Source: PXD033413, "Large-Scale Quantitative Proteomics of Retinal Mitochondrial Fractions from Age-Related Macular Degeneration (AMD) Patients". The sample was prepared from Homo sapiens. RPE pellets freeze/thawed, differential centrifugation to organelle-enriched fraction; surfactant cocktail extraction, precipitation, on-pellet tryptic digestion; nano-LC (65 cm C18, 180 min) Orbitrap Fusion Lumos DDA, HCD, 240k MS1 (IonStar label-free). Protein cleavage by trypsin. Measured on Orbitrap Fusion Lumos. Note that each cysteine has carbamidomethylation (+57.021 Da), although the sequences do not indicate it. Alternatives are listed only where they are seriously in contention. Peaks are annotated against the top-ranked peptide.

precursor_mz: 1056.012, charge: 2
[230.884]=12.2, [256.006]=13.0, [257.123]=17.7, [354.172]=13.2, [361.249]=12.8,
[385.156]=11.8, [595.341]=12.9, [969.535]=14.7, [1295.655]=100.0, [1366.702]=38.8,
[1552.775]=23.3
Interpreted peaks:
257.123	b4
595.341	y5
1295.655	y12
1366.702	y13
1552.775	y14
Candidate: GAAGQSSWAPAGQEFASFLTK
Confidence: 0.90
Alternative assignments: none in contention
PTMs: none
Chemical formula: C95H139N25O30
Theoretical neutral mass: 2110.0120 Da
Bonds covered: 5 of 20
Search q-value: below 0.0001
Protein: P protein (OCA2, Q04671)
Residues: 54-74
Protein's organism: Homo sapiens
Measured neutral mass: 2110.009 Da